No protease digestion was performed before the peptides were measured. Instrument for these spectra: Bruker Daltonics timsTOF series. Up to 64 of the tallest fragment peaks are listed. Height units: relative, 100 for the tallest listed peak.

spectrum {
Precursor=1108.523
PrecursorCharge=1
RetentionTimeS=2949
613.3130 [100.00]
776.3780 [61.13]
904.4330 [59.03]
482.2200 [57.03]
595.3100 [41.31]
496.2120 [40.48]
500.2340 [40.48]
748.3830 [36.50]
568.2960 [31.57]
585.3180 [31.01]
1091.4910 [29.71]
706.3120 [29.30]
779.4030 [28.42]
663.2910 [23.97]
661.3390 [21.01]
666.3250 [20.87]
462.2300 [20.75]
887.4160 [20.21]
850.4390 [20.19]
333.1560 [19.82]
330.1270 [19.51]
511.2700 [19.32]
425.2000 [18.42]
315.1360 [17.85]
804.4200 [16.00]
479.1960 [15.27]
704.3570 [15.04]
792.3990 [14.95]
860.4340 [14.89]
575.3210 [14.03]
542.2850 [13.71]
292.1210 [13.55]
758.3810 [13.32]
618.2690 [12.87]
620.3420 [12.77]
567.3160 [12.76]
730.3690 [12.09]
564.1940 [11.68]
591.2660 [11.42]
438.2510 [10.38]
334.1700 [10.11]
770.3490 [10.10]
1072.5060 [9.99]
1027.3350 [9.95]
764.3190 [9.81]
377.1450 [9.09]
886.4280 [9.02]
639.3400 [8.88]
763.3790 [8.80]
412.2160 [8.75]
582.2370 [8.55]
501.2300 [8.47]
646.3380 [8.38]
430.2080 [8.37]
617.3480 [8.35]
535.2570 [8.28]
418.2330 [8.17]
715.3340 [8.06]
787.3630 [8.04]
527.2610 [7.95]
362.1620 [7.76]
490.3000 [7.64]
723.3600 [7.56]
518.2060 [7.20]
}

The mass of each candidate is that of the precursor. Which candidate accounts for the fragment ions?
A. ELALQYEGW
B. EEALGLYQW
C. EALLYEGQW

B: EEALGLYQW. Tally of matched b and y ions: 1 for A, 10 for B and 3 for C.

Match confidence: very strong
Fragment assignments:
613.31  b6
776.38  b7
904.43  b8
482.22  b5-H2O
595.31  b6-H2O
496.21  y3
500.23  b5
748.38  a7
585.32  a6
1091.49  prec-NH3
779.40  y6
666.33  y5
462.23  int(GLYQ)
887.42  b8-NH3
850.44  y7
333.16  y2
330.13  b3
425.20  b4-H2O
334.17  int(GLY)
886.43  b8-H2O
501.23  b5 isotope